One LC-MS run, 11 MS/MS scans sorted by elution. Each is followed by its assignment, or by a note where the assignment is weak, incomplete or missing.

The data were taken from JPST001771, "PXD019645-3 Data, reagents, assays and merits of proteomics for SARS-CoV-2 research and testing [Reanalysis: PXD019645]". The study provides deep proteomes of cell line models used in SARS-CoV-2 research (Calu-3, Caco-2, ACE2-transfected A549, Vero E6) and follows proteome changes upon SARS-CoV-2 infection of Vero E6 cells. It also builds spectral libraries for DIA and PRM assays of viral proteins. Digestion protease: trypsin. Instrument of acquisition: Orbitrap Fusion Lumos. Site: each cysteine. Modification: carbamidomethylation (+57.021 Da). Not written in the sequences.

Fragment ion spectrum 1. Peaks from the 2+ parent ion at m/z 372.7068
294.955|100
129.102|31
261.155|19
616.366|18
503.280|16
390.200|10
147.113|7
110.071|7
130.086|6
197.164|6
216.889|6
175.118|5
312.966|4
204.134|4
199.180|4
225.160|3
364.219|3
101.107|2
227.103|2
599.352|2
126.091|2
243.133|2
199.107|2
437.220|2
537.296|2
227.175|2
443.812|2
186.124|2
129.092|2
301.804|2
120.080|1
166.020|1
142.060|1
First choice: unknown

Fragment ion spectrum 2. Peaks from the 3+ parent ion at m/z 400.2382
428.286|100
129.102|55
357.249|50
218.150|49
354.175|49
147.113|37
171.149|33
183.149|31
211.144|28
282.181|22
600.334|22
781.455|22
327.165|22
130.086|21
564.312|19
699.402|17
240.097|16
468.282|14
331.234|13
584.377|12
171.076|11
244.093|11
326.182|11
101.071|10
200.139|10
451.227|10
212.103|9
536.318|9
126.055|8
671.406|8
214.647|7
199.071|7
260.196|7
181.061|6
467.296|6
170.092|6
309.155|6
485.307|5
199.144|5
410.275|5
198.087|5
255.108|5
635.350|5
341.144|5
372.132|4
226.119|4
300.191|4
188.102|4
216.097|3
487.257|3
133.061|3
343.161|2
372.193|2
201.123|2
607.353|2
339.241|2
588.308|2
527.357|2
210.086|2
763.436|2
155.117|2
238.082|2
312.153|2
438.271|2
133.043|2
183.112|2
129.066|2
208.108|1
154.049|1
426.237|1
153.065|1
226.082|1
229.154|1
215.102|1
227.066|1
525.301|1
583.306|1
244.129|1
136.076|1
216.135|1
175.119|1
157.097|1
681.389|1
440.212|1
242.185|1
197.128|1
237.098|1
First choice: no confident match

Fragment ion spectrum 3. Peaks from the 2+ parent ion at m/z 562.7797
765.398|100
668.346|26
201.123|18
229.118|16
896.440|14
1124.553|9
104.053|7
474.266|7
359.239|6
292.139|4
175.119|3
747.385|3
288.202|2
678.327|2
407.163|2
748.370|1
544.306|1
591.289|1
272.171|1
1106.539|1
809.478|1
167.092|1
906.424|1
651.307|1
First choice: no confident match

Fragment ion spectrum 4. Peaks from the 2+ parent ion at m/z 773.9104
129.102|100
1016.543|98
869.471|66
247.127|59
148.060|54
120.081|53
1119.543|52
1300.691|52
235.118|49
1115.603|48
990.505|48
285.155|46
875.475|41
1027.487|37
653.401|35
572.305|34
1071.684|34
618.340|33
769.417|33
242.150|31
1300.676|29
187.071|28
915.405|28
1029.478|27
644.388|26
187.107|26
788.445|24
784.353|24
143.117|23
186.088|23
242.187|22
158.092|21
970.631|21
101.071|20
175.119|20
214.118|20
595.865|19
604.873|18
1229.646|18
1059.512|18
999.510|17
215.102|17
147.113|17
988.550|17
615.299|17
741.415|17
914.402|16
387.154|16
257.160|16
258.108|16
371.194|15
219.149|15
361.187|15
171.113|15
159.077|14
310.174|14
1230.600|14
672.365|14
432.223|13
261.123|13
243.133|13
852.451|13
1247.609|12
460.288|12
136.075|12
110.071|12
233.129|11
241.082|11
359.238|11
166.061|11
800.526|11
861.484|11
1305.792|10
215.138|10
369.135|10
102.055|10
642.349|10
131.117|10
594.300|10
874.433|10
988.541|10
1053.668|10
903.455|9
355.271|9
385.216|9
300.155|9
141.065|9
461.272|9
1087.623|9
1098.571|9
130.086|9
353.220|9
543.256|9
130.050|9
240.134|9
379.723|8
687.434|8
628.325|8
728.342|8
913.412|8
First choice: LKLQEEQFVNAVE - probable
Cleavages seen: 9 of 12
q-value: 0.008
Peak identities:
y1	148.060
y2	247.127
b2	242.187
b3	355.271
b6	741.415
b7	869.471
b8	1016.543
b9	1115.603
b10	1229.646
b11	1300.691
y1-H2O	130.050
y3-H2O	300.155
b7-NH3	852.451
b8-NH3	999.510
b9-NH3	1098.571
a8	988.550
internal VNA	285.155
internal FVN	361.187
internal LQE	371.194
internal QEE	387.154
internal FVNA	432.223
imm Q	101.071
imm E	102.055
imm F	120.081
Probably mixed in: IEPHTGLLLLSVQK (2+), giving y1 147.113, b2 243.133, y4 461.272, y7 800.526, b8 861.484, y9 970.631, y12 1305.792

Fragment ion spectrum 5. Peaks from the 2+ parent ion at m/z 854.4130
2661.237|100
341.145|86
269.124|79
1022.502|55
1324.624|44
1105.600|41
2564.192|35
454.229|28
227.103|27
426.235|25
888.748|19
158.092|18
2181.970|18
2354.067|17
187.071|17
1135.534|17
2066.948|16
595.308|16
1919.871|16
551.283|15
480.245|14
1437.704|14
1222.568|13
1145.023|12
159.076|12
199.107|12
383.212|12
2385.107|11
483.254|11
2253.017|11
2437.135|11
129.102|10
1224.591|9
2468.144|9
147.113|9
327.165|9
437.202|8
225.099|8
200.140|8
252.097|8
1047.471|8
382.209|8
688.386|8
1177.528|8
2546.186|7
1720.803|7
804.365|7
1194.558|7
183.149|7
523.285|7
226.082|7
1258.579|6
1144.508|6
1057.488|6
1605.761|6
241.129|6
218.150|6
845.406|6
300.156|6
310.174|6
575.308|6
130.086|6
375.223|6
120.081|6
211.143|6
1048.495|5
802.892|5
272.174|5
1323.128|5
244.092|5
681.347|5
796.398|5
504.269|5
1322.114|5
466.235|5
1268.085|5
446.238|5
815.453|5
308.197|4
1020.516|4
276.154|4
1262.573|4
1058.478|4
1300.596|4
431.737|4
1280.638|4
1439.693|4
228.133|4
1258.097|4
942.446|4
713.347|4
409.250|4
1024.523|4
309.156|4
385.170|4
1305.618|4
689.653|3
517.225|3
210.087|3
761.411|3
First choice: no reliable match

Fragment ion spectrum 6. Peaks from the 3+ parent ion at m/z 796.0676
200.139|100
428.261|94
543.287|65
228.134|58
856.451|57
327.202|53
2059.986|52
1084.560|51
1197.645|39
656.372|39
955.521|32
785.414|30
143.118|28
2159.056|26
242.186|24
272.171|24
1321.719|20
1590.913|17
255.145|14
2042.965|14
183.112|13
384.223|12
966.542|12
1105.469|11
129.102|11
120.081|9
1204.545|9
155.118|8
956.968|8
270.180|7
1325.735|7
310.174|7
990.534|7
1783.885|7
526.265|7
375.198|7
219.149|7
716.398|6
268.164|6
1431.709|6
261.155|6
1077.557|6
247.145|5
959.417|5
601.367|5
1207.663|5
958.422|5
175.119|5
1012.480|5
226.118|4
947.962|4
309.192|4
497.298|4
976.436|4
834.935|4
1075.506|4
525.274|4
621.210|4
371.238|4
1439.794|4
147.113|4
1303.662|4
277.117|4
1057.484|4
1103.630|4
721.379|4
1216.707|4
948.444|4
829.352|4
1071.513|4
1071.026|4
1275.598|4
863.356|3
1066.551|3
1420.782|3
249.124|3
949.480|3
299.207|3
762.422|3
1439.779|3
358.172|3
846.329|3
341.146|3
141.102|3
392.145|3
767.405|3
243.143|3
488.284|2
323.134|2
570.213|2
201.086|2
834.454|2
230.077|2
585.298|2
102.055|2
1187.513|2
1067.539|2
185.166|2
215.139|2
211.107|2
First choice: unknown

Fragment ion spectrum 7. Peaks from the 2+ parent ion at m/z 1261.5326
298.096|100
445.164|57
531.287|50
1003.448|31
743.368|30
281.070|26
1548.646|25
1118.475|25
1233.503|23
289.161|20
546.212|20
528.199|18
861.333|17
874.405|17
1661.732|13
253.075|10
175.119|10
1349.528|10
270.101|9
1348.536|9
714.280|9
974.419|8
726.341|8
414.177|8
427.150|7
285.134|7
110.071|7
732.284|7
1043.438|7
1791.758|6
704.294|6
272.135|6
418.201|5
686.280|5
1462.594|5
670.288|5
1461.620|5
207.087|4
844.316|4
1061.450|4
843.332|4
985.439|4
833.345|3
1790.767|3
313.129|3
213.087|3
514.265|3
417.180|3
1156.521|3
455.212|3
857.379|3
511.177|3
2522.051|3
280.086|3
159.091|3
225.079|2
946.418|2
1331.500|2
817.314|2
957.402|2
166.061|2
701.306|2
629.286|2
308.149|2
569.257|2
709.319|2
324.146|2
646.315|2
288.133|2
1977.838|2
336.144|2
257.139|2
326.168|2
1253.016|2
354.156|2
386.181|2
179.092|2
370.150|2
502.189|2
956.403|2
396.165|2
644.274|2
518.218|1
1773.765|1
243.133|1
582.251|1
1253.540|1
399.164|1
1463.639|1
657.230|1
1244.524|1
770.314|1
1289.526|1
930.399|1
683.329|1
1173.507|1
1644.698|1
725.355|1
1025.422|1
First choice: CHFTWELSIDDDEMPDLENR - secure
Cleavages seen: 18 of 19
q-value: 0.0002
Peak identities:
y1	175.119
y2	289.161
y3	418.201
y4	531.287
y5	646.315
y6	743.368
y7	874.405
y8	1003.448
y9	1118.475
y10	1233.503
y11	1348.536
y12	1461.620
y13	1548.646
y14	1661.732
y15	1790.767
b2	298.096
b3	445.164
b4	546.212
b5	732.284
b6	861.333
b7	974.419
b8	1061.450
y2-NH3	272.135
y4-NH3	514.265
y5-NH3	629.286
y6-H2O	725.355
y6-NH3	726.341
y7-NH3	857.379
y8-H2O	985.439
y11-NH3	1331.500
y14-NH3	1644.698
b2-H2O	280.086
b3-H2O	427.150
b4-H2O	528.199
b5-H2O	714.280
b7-H2O	956.403
b8-H2O	1043.438
b9-H2O	1156.521
a2	270.101
a4	518.218
a5	704.294
a7	946.418
parent-NH3 2+	1253.016
parent	2522.051
internal PD	213.087
internal EL	243.133
internal HF-CO	257.139
internal HF	285.134
internal TW	288.133
internal PDL	326.168
internal HFT	386.181
internal PDLE	455.212
internal PDLEN	569.257
imm H	110.071
imm W	159.091
y11 isotope	1349.528
y15 isotope	1791.758

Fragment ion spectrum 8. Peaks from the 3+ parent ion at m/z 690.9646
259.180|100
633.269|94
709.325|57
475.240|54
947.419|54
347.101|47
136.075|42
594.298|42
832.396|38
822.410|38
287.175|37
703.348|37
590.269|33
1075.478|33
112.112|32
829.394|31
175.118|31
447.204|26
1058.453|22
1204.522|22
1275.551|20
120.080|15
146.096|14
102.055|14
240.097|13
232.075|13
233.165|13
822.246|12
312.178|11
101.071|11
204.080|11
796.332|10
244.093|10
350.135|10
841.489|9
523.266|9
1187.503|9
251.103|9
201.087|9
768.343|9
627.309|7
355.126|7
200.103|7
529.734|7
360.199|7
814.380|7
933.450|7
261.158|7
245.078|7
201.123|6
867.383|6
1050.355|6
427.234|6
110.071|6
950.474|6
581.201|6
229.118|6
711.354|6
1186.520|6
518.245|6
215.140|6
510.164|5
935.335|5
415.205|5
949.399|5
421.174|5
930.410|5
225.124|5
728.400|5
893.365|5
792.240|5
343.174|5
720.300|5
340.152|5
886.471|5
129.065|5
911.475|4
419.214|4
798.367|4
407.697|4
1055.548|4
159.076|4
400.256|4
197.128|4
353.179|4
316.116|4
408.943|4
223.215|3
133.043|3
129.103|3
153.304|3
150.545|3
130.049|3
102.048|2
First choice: no peptide assigned

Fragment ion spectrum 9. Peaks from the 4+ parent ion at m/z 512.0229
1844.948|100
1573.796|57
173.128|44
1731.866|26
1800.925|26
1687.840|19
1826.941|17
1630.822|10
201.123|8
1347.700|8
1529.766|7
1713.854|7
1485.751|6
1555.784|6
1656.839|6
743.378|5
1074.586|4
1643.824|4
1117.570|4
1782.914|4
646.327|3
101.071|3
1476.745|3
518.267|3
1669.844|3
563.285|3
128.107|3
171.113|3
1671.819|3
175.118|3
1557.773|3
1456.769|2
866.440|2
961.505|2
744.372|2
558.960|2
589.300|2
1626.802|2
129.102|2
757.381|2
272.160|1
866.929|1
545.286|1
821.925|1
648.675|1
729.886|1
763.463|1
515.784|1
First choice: no confident match

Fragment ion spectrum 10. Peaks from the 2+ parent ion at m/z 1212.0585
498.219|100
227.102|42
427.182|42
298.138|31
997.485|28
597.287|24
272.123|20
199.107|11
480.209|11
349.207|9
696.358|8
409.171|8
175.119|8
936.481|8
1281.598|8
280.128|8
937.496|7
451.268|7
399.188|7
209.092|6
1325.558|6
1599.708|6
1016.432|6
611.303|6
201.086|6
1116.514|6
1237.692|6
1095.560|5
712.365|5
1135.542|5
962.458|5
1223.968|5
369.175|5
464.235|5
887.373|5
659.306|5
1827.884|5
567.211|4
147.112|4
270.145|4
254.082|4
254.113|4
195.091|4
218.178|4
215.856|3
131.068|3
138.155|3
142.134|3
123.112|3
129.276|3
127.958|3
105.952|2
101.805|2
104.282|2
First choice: no confident match

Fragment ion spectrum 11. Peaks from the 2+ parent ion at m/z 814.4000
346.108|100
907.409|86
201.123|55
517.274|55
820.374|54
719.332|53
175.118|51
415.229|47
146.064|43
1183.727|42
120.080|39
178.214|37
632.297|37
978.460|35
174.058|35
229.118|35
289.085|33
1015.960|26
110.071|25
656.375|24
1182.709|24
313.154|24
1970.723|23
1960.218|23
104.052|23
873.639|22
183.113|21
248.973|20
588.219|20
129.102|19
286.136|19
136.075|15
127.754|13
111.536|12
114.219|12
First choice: no peptide assigned